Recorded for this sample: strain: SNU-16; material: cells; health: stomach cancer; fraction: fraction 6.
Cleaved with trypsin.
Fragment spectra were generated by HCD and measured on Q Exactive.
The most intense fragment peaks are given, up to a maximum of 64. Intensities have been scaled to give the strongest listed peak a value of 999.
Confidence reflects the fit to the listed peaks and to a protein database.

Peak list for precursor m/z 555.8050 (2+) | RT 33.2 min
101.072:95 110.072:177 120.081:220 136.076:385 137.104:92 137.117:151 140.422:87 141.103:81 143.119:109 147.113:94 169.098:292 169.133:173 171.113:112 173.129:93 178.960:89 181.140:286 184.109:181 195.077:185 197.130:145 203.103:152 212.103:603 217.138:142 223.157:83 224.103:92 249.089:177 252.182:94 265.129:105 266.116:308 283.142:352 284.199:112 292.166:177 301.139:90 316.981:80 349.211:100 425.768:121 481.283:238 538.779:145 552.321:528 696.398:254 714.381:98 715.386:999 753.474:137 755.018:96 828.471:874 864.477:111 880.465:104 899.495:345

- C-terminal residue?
  The residue is arginine (R).

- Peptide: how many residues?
  It has 10 residues.

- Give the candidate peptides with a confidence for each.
  1. NPALYASNVR[Label:13C(6)] - very strong

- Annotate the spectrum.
    181.140 y1
  481.283 y4
  552.321 y5
  715.386 y6
  828.471 y7
  212.103 b2
  283.142 b3
  195.077 b2-NH3
  265.129 b3-H2O
  266.116 b3-NH3
  184.109 a2
  141.103 int(PA-CO)
  169.098 int(PA)
  136.076 immonium Y

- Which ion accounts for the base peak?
  The peak at m/z 715.386 comes from y6, that is, the last 6 residues (YASNVR), charge 1+.

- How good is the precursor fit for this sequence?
  Compared with the calculated m/z (555.8035), the error amounts to +2.7 ppm.

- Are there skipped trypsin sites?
  No missed cleavages.